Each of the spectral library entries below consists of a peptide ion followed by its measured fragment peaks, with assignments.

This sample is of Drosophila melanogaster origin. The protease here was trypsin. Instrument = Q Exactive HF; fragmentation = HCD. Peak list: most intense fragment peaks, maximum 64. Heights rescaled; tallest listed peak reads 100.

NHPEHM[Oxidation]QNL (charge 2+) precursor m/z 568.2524
84.045,8 imm(E-H2O);
84.081,8;
86.097,44 imm(L/I);
101.071,18 imm(Q);
110.072,39 imm(H);
129.103,21;
147.113,16;
166.061,8;
171.113,23;
175.119,12;
183.149,18;
195.087,8;
199.108,26;
207.087,11;
211.144,20;
224.114,13 a2;
228.170,5;
235.083,86 b2-NH3;
239.114,10;
240.098,16;
242.150,20;
251.149,6;
252.109,100 b2;
257.124,46;
258.107,8;
275.135,7;
287.143,11;
294.181,41;
302.750,5;
308.171,9;
312.192,35;
323.136,5;
329.218,16;
339.141,7;
339.202,44;
340.155,9;
353.187,8;
358.171,9;
364.161,8 internal-HPE;
370.208,10;
381.652,9 b6(2+);
398.240,34;
420.980,5;
421.254,9;
422.241,13;
440.251,53;
445.681,8 b7(2+);
457.277,28;
467.262,23;
471.196,9;
494.689,14;
502.702,5 b8(2+);
503.195,17;
533.272,14;
550.298,25;
551.288,14;
615.261,12 b5;
689.295,5;
690.284,9;
753.297,8 internal-PEHM[Oxidation]QN;
754.291,15;
803.370,8;
820.395,16 y7-CH4SO;
884.399,17 y7
Confidence in the match: 99%

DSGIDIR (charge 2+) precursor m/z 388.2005
55.214,3;
55.236,2;
55.239,2;
55.242,5;
55.255,2;
55.281,3;
55.290,2;
55.313,2;
57.382,2;
57.399,3;
57.429,3;
59.716,3;
59.765,2;
60.045,9 imm(S);
62.176,2;
62.229,3;
70.066,29;
72.082,18;
84.045,10;
84.081,8;
86.097,89 imm(L/I);
88.040,19 a1;
101.072,2;
102.056,5;
102.092,3;
110.072,8;
115.051,6;
120.081,9;
129.055,2;
129.103,11;
130.050,19;
130.086,3;
131.118,5;
136.076,7;
143.118,13 internal-GI-CO;
147.113,7;
157.061,8;
158.093,3 y1-NH3;
169.134,11;
171.113,2 internal-GI;
174.113,8;
175.071,55 a2;
175.119,25 y1;
185.056,11 b2-H2O;
187.144,3;
197.129,3;
201.124,2;
203.066,11 b2;
213.033,13;
219.163,29;
234.146,6;
242.077,14 b3-H2O;
251.151,2;
271.176,3 y2-NH3;
285.134,2;
286.139,3 internal-GID;
288.166,2;
288.203,100 y2;
355.071,3;
385.220,3 y3-H2O;
402.247,6;
403.230,31 y3;
516.322,6;
573.335,17 y5
Confidence in the match: 99%

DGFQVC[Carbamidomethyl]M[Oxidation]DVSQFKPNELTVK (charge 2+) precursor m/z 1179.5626
227.102,5;
246.180,11 y2;
260.106,4 internal-VC[Carbamidomethyl];
275.103,4;
276.133,12 internal-FQ;
302.115,3 b3-H2O;
320.124,27 b3;
337.150,10;
341.145,5 internal-PNE;
347.228,20 y3;
423.097,8 internal-C[Carbamidomethyl]M[Oxidation]D;
423.440,5;
430.174,4 b4-H2O;
448.180,28 b4;
454.227,8 internal-PNEL;
460.311,13 y4;
502.230,11;
519.254,5 a5;
522.170,15 internal-VC[Carbamidomethyl]M[Oxidation]D;
530.224,4 b5-NH3;
537.271,5;
547.250,24 b5;
636.336,5;
707.280,9 b6;
782.441,9 y7-H2O;
800.452,100 y7;
874.431,5 y15-CH4SO(2+);
906.433,3 y15(2+);
906.935,9;
923.977,3;
928.549,27 y8;
969.354,8 b8;
1004.411,4 b9-CH4SO;
1068.407,9 b9;
1075.614,20 y9;
1090.551,3;
1091.037,4;
1122.045,3 y19(2+);
1122.532,5;
1138.570,8;
1139.043,4;
1144.599,3;
1147.559,27 precursor-CH4SO(2+);
1155.451,3 b10;
1171.556,5;
1186.639,8 y10-NH3;
1203.654,9 y10;
1273.688,4 y11-NH3;
1290.705,40 y11;
1389.775,18 y12;
1390.755,11;
1430.554,4 b12;
1489.684,5;
1504.808,15 y13;
1587.833,10 y14-CH4SO;
1651.798,4;
1652.838,3;
1693.713,6;
1694.288,13;
1747.851,19;
1811.843,16 y15;
1846.936,4 y16-CH4SO;
1910.922,5 y16;
1911.952,4
Confidence in the match: 99%

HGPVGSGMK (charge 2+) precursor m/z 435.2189
61.774,1;
61.790,1;
61.793,1;
61.885,1;
61.895,1;
64.390,1;
65.721,1;
70.066,5 imm(P);
72.081,2 imm(V);
84.045,1;
84.082,18 imm(K-NH3);
86.097,7;
98.985,11;
104.053,15 imm(M);
110.072,100 imm(H);
110.078,2;
122.071,1;
127.087,1 internal-GP-CO;
129.103,25 y1-H2O;
130.087,20 y1-NH3;
138.055,2;
138.067,3;
147.113,26 y1;
149.071,1;
150.066,1;
155.082,1 internal-GP;
167.093,13 a2;
169.134,2 internal-PV-CO;
175.119,6;
178.062,1;
187.144,6;
195.088,50 b2;
195.109,1;
197.129,1 internal-PV;
210.950,4;
215.140,3;
218.151,1;
219.081,1;
219.682,4;
219.709,8;
226.155,1;
254.150,1 internal-GPV;
259.130,1 b6-H2O(2+);
278.154,4 y2;
287.638,1 b7-H2O(2+);
319.198,2;
335.176,5 y3;
363.215,2 a4;
371.235,1;
391.210,3 b4;
417.204,3;
417.325,3;
422.208,4 y4;
426.214,4 precursor-H2O(2+);
453.248,3;
461.221,1 y5-H2O;
479.229,12 y5;
510.270,1;
574.274,4 b7-H2O;
578.294,3 y6;
592.285,7 b7;
647.326,3;
675.350,13 y7;
732.373,11 y8
Confidence in the match: 99%